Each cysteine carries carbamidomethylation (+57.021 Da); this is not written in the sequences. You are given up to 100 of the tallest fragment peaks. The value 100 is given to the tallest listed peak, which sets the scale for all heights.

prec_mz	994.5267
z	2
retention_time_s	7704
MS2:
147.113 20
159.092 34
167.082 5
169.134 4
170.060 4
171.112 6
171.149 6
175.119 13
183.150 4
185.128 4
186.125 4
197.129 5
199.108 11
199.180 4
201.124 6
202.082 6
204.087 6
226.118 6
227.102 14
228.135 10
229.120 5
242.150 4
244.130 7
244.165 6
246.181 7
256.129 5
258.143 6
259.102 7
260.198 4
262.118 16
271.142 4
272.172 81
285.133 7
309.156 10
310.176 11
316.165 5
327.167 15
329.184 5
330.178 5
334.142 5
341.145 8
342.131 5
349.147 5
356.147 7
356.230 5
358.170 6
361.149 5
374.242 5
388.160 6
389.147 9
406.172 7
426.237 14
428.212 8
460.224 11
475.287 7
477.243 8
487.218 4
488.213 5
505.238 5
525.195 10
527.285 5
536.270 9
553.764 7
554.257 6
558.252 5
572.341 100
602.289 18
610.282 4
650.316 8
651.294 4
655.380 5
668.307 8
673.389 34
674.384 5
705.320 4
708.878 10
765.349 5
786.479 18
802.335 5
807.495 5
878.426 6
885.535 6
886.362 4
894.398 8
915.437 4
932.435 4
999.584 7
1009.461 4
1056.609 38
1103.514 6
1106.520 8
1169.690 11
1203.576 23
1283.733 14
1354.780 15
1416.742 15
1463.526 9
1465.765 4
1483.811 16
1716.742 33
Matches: {"FNSGVEANLGNVLTPTQVK": 0.99}
PTMs: none; Error: +0.7 ppm; Matched intensity: 46%; Cleavages seen: 17 of 18; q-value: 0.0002; Observed mass: 1987.039 Da
Matched peaks: y1 (147.11), internal SGV-H2O (226.12), internal SGV (244.13), y2 (246.18), internal NSG (259.10), b2 (262.12), internal GNV (271.14), internal PTQ-H2O (309.16), internal PTQ (327.17), internal TQV (329.18), b3 (349.15), y3-H2O (356.23), internal NSGV (358.17), y3 (374.24), b4-H2O (388.16), b4-NH3 (389.15), b4 (406.17), internal PTQV (426.24), internal EANL (428.21), y4 (475.29), a5 (477.24), b5-NH3 (488.21), b5 (505.24), y5 (572.34), y6-H2O (655.38), y6 (673.39), b7 (705.32), y7 (786.48), b8-NH3 (802.34), y8 (885.54), b9 (932.44), y9 (999.58), y10 (1056.61), b11 (1103.51), y11 (1169.69), y12 (1283.73), y13 (1354.78), y14 (1483.81)

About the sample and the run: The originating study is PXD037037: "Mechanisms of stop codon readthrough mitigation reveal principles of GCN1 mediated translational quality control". Organisms in this study: Caenorhabditis elegans and Homo sapiens. The sample was digested using trypsin. Fragmentation was carried out by HCD, with Q Exactive HF as the instrument.